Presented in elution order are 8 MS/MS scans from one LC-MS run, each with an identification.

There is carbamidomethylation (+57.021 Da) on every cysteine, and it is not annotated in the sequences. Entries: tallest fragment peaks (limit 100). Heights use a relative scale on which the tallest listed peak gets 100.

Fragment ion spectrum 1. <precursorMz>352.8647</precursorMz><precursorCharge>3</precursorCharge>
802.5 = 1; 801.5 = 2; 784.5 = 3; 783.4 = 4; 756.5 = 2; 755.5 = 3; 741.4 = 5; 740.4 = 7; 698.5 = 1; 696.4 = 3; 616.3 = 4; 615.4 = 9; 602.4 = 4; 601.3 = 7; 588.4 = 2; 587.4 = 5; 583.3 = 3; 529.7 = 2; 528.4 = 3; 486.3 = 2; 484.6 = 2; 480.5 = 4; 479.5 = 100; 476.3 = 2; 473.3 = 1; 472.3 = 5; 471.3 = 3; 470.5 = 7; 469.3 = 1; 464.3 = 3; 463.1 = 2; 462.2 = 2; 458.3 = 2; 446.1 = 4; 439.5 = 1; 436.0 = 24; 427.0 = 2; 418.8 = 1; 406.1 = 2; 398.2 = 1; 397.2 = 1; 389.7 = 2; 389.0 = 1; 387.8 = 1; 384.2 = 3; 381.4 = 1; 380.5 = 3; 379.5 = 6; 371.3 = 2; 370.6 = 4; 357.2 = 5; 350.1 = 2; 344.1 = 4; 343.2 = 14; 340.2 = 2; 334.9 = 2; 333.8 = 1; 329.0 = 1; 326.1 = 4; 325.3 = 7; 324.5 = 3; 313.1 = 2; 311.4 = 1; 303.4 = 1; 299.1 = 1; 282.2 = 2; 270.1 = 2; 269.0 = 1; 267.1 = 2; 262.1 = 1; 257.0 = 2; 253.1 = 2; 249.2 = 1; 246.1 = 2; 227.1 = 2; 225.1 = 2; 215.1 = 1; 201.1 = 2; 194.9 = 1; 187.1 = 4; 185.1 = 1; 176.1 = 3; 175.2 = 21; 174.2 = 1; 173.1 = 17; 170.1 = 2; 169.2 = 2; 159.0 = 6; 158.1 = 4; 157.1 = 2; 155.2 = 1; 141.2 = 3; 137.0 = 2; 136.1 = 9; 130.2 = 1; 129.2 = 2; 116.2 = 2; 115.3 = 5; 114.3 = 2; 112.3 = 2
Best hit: VSLREEPAR
How sure: 99%
Competing matches: none close
Labelled peaks: {"175.2": "y1+", "187.1": "b2+", "282.2": "b3-H2O+", "343.2": "y3+", "436.0": "y7++", "472.3": "y4+", "473.3": "y4+ 13C", "479.5": "y8++", "601.3": "y5+"}

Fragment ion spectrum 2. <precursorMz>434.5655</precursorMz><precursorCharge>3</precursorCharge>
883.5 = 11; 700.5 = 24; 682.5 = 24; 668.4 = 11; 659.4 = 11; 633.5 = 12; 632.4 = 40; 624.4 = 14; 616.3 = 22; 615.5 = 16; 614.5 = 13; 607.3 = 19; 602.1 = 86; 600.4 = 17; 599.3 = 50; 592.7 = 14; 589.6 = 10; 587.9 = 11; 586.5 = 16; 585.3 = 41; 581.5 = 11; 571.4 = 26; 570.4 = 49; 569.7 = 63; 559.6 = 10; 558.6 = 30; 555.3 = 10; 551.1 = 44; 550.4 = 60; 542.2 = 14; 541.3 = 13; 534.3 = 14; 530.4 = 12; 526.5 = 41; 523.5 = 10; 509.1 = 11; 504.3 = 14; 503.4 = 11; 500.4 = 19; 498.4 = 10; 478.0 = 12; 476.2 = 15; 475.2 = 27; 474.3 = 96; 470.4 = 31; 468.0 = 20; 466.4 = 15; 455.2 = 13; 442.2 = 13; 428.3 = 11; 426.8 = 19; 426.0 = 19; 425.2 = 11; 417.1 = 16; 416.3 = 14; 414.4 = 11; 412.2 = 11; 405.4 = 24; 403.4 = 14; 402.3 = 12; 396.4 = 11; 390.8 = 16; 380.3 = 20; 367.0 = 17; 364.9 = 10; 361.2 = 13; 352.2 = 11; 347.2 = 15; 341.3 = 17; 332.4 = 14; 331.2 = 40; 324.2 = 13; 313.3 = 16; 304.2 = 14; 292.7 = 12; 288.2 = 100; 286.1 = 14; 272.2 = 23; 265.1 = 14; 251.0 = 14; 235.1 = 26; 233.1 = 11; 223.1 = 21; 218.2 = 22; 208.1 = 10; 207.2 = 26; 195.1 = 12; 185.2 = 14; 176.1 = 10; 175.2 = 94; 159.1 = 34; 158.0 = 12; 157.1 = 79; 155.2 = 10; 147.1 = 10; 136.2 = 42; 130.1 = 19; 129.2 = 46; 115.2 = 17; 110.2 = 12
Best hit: ALREETQGELR
How sure: 99%
Competing matches: none close
Labelled peaks: {"157.1": "y1-H2O+ or a2+", "175.2": "y1+", "185.2": "b2+", "288.2": "y2+", "313.3": "a3+", "324.2": "b3-NH3+", "341.3": "b3+", "470.4": "b4+", "474.3": "y4+", "475.2": "y4+ 13C", "599.3": "b5+", "600.4": "b5+ 13C", "700.5": "b6+"}

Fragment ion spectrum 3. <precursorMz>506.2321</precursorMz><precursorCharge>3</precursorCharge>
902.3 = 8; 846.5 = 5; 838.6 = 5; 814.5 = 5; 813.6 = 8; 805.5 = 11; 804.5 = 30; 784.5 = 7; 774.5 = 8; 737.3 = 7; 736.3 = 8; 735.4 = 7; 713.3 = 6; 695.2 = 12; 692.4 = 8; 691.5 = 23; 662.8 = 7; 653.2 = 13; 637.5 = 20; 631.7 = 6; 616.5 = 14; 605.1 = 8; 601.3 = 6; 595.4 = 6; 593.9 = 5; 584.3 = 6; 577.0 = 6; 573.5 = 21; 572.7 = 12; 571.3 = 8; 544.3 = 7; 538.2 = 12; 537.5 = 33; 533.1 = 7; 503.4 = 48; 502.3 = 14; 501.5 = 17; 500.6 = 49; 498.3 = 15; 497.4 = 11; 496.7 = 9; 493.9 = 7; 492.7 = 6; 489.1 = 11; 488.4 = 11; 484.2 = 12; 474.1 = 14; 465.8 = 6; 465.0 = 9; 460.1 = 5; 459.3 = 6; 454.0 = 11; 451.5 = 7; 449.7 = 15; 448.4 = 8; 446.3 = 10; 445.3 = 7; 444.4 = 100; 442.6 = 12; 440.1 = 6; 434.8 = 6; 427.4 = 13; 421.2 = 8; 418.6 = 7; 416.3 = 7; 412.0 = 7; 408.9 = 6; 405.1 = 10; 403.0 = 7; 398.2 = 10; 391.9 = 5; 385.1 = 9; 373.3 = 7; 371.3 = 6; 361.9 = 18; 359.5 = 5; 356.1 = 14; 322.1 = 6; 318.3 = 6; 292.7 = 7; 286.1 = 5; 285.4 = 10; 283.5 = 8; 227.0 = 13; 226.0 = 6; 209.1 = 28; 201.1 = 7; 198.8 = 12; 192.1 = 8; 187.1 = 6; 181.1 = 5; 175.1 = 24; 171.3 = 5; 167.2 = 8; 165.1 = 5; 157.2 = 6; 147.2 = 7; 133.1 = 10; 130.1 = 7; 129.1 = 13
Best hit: QDEAADCRPAIDR
How sure: 99%
Competing matches: none close
Labelled peaks: {"175.1": "y1+", "227.0": "b2-NH3+", "356.1": "b3-NH3+", "385.1": "y3-H2O+", "403.0": "y3+", "444.4": "y7++", "474.1": "y4+ or b8++", "500.6": "precursor-H2O+++", "537.5": "y9++", "571.3": "y5+", "572.7": "y10++", "637.5": "y11++", "695.2": "y12++"}

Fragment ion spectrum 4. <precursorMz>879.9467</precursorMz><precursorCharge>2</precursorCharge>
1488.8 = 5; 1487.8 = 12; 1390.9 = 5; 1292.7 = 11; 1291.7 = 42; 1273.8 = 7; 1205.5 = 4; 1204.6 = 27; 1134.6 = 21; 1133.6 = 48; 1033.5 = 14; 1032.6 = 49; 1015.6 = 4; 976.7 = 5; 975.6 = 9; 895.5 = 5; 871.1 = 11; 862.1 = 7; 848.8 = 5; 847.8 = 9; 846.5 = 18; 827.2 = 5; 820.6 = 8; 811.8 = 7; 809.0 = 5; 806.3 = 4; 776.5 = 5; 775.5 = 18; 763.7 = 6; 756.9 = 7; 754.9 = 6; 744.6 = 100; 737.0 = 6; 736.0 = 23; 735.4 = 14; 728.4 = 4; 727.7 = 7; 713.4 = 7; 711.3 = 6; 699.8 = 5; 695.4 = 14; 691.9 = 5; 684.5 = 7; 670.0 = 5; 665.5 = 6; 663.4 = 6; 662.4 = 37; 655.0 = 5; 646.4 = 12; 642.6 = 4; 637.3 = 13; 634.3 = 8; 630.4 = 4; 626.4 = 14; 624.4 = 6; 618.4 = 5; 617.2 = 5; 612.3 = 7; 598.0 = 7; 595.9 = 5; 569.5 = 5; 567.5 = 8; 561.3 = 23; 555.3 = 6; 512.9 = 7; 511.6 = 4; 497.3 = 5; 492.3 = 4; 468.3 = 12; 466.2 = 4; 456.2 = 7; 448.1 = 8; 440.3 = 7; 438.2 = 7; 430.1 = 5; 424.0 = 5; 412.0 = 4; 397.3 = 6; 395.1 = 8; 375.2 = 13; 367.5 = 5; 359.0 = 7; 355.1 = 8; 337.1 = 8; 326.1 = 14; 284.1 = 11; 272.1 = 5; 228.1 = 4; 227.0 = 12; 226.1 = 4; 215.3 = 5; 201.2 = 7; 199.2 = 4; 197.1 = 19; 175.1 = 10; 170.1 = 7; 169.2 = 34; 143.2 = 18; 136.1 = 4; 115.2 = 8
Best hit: AAEPVSATGEALTGESLR
How sure: 99%
Competing matches: none close
Labelled peaks: {"115.2": "a2+", "143.2": "b2+", "175.1": "y1+", "272.1": "b3+", "375.2": "y3+", "440.3": "a5+", "468.3": "b5+", "555.3": "b6+", "561.3": "y5+", "567.5": "y11++", "626.4": "b7+", "646.4": "y13++", "662.4": "y6+", "663.4": "y6+ 13C", "744.6": "y15++", "775.5": "y7+", "776.5": "y7+ 13C", "809.0": "y16++", "846.5": "y8+", "871.1": "precursor-H2O++", "895.5": "b10-H2O+", "975.6": "y9+", "976.7": "y9+ 13C", "1015.6": "y10-NH3+", "1032.6": "y10+", "1033.5": "y10+ 13C", "1133.6": "y11+", "1134.6": "y11+ 13C", "1204.6": "y12+", "1205.5": "y12+ 13C", "1273.8": "y13-H2O+", "1291.7": "y13+", "1292.7": "y13+ 13C", "1390.9": "y14+", "1487.8": "y15+", "1488.8": "y15+ 13C"}

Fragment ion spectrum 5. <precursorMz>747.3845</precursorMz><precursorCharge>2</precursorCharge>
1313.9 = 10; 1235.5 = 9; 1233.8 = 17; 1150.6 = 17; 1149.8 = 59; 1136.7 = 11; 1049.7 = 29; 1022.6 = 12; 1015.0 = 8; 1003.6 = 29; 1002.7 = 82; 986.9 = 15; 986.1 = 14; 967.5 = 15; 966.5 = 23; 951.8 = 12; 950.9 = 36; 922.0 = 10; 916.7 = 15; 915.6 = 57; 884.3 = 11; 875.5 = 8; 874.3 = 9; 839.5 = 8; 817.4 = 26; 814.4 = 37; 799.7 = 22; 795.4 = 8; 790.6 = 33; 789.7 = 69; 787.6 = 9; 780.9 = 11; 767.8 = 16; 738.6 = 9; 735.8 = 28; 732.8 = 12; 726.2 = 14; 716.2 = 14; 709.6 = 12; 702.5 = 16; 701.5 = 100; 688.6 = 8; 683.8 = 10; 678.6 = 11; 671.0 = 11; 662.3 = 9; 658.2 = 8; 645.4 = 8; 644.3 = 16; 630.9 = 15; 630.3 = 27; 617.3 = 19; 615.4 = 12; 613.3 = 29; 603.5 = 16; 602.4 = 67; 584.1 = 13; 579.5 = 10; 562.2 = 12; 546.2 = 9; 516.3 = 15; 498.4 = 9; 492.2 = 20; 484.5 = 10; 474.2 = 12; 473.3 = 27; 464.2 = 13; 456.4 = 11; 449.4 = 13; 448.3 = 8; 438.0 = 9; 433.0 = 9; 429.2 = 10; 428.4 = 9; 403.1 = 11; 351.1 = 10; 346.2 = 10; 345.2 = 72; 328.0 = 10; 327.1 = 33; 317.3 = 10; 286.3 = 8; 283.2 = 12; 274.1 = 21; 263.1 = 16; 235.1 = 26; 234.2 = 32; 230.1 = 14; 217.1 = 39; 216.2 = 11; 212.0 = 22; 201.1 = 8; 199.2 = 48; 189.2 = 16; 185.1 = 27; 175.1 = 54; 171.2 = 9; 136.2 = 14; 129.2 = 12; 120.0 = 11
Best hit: DTQFSTIVEQAVR
How sure: 99%
Competing matches: none close
Labelled peaks: {"120.0": "immonium F", "175.1": "y1+", "189.2": "a2+", "199.2": "b2-H2O+", "217.1": "b2+", "274.1": "y2+", "317.3": "a3+", "345.2": "b3+ or y3+", "464.2": "a4+", "473.3": "y4+", "492.2": "b4+", "562.2": "b5-NH3+", "602.4": "y5+", "603.5": "y5+ 13C", "662.3": "b6-H2O+", "701.5": "y6+", "702.5": "y6+ 13C", "738.6": "precursor-H2O++", "814.4": "y7+", "915.6": "y8+", "916.7": "y8+ 13C", "1002.7": "y9+", "1003.6": "y9+ 13C", "1149.8": "y10+", "1150.6": "y10+ 13C"}

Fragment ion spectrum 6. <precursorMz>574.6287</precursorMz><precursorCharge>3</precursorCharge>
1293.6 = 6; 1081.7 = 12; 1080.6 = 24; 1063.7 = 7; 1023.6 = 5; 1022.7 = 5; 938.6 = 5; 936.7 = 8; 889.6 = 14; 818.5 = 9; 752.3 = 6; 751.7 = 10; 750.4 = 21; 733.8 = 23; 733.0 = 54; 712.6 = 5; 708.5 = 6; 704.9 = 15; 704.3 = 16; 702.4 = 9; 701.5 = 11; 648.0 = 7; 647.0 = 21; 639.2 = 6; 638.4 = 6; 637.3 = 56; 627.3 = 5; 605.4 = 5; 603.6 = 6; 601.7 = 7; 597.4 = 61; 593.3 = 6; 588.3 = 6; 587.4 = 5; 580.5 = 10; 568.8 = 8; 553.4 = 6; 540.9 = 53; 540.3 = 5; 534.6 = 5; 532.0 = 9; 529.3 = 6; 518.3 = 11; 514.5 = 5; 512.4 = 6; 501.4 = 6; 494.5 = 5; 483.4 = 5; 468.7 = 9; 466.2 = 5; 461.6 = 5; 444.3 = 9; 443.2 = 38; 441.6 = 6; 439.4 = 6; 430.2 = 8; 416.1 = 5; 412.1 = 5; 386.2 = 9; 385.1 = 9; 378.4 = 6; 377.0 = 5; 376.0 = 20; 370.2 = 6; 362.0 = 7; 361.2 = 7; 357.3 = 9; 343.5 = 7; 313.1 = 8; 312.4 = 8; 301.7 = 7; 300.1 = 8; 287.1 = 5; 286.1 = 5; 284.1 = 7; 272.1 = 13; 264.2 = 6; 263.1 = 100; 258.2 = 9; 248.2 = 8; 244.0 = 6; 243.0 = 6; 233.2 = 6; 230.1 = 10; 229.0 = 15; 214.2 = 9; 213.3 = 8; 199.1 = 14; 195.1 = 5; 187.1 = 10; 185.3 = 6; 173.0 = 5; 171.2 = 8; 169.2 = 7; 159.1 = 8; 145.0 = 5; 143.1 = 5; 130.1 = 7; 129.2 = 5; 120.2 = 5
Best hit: SGLGDVIGSWIGHGPNR
How sure: 99%
Competing matches: none close
Labelled peaks: {"159.1": "immonium W", "258.2": "b3+", "272.1": "y2-NH3+", "313.1": "y8+++", "376.0": "y7++", "386.2": "y3+", "430.2": "b5+", "443.2": "y4+", "444.3": "y4+ 13C", "468.7": "y8++", "529.3": "b6+", "532.0": "y10-H2O++", "540.9": "y10++", "568.8": "precursor-H2O+++", "580.5": "y5+", "597.4": "y11++", "637.3": "y6+", "638.4": "y6+ 13C", "647.0": "y12++", "704.3": "y13++", "733.0": "y14++", "750.4": "y7+", "936.7": "y8+", "1023.6": "y9+", "1080.6": "y10+", "1081.7": "y10+ 13C"}

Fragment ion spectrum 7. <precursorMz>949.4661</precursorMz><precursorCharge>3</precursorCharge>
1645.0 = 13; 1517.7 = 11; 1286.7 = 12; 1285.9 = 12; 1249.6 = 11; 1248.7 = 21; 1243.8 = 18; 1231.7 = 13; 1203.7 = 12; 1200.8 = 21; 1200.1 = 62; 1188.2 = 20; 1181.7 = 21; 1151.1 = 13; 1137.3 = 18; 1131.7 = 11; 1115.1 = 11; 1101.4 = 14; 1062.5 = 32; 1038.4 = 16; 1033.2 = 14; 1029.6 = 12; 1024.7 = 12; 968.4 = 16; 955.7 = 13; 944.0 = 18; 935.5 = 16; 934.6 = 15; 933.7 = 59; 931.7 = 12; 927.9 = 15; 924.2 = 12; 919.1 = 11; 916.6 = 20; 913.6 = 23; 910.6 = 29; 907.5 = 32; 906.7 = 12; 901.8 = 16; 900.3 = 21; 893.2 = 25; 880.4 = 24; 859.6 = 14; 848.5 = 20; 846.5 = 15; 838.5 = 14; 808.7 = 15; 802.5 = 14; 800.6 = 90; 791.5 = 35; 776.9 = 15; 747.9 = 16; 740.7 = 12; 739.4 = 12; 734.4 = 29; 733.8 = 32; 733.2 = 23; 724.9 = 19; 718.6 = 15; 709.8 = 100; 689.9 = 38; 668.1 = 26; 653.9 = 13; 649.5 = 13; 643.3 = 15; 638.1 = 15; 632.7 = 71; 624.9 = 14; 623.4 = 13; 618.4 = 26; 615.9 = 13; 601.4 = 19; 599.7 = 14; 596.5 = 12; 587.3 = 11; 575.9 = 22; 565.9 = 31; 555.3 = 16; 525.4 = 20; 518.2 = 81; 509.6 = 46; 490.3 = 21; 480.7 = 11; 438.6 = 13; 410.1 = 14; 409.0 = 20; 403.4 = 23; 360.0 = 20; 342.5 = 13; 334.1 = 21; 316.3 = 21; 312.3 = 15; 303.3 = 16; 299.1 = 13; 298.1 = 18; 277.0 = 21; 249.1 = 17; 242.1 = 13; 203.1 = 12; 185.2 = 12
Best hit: RVPSHIEESLDATYWESLDQMLAR
How sure: 99%
Competing matches: none close
Labelled peaks: {"490.3": "y4+", "518.2": "b9++", "601.4": "y5-NH3+", "618.4": "y5+", "624.9": "y10++", "632.7": "b11++", "668.1": "b12++ or b17+++", "718.6": "b13++", "802.5": "b7-NH3+", "846.5": "y7+", "893.2": "b15++", "906.7": "y15++", "933.7": "y8+", "934.6": "y8+ 13C", "1062.5": "y9+", "1115.1": "b19++", "1131.7": "b10-NH3+", "1231.7": "y10-NH3+", "1248.7": "y10+", "1249.6": "y10+ 13C"}

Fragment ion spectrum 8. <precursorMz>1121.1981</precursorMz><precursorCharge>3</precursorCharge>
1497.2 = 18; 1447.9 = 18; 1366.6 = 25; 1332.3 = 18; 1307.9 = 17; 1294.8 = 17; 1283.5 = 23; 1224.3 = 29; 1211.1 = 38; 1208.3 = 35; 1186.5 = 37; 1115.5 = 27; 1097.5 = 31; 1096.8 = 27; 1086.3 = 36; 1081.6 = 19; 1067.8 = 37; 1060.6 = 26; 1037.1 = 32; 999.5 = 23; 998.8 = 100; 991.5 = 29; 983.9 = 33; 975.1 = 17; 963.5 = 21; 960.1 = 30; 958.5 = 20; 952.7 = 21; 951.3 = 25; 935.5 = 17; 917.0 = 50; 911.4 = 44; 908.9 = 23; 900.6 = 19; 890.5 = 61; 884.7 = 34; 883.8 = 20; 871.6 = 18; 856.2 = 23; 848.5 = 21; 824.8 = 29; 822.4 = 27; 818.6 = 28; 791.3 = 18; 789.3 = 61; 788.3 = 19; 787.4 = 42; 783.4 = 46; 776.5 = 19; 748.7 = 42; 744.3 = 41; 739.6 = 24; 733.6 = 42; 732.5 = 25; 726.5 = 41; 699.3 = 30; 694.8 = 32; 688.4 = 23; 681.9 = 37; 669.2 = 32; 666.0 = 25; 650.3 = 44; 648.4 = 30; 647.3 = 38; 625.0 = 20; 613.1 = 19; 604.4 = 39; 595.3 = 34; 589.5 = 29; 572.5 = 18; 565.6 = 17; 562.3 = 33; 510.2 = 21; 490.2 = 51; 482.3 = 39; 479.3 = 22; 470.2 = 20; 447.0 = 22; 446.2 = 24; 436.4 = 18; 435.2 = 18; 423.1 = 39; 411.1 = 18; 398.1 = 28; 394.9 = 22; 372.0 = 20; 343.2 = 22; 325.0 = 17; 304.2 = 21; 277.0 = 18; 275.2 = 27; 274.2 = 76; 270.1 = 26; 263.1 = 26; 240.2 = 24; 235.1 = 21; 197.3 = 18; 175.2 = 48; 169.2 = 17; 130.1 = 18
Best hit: LRPDPGSTPTAMSLASAYVYYETTGQNWER
How sure: 99%
Competing matches: none close
Labelled peaks: {"175.2": "y1+", "270.1": "b2+", "304.2": "y2+", "482.3": "b4+", "490.2": "y3+", "604.4": "y4+", "613.1": "b12++", "732.5": "y5+", "739.6": "b15-H2O++", "748.7": "b15++", "789.3": "y6+", "818.6": "b17-H2O++", "890.5": "y7+", "908.9": "b18++", "958.5": "b19++", "991.5": "y8+", "1115.5": "precursor-H2O+++", "1186.5": "b22++", "1283.5": "y10+"}

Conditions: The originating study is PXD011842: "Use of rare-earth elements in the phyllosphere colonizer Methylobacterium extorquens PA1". Species sampled: Methylorubrum extorquens PA1. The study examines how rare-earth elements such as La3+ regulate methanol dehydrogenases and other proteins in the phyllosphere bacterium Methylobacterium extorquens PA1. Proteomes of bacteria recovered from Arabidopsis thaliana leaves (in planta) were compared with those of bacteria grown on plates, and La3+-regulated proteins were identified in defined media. Protease for the digest: trypsin. Instrument used: Orbitrap Fusion. Fragmentation used: HCD. Fragment masses are of low resolution, good to about 0.5 m/z.